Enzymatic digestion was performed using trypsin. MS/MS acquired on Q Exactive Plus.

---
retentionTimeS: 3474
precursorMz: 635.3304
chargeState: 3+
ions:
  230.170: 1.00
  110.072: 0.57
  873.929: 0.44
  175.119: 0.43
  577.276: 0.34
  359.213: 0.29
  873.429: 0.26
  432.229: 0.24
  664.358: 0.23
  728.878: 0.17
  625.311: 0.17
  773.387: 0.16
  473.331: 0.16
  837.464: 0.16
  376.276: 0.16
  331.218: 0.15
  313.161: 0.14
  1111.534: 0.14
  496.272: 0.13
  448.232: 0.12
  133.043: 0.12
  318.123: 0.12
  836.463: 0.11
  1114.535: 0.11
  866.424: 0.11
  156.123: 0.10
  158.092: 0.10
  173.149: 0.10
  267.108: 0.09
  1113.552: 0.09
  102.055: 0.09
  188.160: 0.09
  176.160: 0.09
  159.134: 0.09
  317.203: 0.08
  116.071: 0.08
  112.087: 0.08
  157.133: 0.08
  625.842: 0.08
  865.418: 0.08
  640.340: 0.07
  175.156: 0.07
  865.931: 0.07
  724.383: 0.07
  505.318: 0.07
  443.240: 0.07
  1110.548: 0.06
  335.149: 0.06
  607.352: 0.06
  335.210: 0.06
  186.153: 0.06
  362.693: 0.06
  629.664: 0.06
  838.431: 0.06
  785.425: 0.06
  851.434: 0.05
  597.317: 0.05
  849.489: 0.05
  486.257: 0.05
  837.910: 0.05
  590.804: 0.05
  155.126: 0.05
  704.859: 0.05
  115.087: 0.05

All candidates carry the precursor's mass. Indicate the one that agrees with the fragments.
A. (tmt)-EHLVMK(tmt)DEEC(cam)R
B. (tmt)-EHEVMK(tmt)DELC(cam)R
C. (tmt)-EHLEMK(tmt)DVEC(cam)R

The answer is (tmt)-EHEVMK(tmt)DELC(cam)R, option B. A count of matched b and y ions gives 7 for A, 17 for B and 7 for C.

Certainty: firm
Fragment matches:
imm E	102.055
imm H	110.072
imm R-NH3	112.087
imm C(cam)	133.043
y1-NH3	158.092
y1	175.119
cleaved tag	230.170
int HE	267.108
b3²⁺	313.161
y2-NH3	318.123
a1	331.218
y2	335.149
b1	359.213
b4²⁺	362.693
y3	448.232
b2	496.272
y4	577.276
y7²⁺	590.804
a3	597.317
b3	625.311
y8²⁺	640.340
b7²⁺	664.358
y9²⁺	704.859
b4	724.383
b8²⁺	728.878
y10²⁺	773.387
b9²⁺	785.425